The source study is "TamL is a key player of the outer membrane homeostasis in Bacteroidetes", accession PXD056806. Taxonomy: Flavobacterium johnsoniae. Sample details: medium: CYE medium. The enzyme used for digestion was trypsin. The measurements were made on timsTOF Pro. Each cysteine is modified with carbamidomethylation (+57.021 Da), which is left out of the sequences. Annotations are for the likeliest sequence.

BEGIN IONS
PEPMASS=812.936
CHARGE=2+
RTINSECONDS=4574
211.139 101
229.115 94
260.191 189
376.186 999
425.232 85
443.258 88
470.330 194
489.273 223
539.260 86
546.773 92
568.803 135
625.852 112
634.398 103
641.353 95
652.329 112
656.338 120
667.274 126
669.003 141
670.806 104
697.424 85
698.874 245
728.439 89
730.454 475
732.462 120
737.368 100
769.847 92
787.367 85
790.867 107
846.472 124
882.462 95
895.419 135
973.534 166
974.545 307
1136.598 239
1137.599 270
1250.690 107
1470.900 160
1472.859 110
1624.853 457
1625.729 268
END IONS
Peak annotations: 229.115 = b2; 376.186 = b3; 470.330 = y4; 489.273 = b4; 568.803 = y9(2+); 652.329 = b5; 698.874 = y11(2+); 730.454 = y6; 895.419 = b7; 973.534 = y8; 1136.598 = y9; 1137.599 = y9 isotope; 1624.853 = parent
Best match: IDFIYQDPYPILK (near certain, 99%)
Chemical formula: C80H117N15O21; Calculated mass: 1623.8548 Da; Bonds covered: 6 of 12; Precursor neutral mass: 1623.857 Da